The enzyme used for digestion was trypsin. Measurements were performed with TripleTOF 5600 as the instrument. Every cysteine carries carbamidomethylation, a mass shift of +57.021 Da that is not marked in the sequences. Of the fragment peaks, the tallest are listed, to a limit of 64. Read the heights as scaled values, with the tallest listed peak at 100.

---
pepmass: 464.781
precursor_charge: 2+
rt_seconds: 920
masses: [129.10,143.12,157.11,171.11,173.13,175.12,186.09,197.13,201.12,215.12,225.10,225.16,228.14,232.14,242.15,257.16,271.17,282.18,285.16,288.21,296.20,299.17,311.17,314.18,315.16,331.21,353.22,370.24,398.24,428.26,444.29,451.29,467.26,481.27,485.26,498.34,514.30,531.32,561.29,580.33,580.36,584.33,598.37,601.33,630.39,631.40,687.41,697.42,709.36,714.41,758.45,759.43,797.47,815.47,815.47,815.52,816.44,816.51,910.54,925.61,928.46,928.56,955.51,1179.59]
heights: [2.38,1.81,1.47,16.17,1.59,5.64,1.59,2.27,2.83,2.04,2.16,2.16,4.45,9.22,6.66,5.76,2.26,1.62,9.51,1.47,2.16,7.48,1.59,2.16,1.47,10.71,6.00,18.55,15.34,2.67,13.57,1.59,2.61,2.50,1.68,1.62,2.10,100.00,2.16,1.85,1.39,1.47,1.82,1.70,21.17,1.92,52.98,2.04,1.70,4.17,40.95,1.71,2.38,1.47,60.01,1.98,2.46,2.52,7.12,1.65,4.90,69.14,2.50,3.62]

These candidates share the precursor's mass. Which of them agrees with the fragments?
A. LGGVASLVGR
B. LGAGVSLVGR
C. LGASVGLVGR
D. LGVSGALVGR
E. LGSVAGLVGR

(B)
Matched b and y ions per candidate: 12 for A, 15 for B, 12 for C, 9 for D and 10 for E.

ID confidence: 99%
Interpreted peaks: 143.12 is a2 | 171.11 is b2 | 175.12 is y1 | 201.12 is int(SL) | 215.12 is y2-NH3 | 228.14 is int(AGV) | 232.14 is y2 | 242.15 is b3 | 257.16 is y5-H2O(2+) | 285.16 is int(GAGV) | 299.17 is b4 | 314.18 is y3-NH3 | 315.16 is int(AGVS) | 331.21 is y3 | 370.24 is a5 | 398.24 is b5 | 444.29 is y4 | 467.26 is b6-H2O | 485.26 is b6 | 514.30 is y5-NH3 | 531.32 is y5 | 630.39 is y6 | 687.41 is y7 | 697.42 is b8 | 758.45 is y8 | 797.47 is y9-H2O | 815.47 is y9 | 928.56 is parent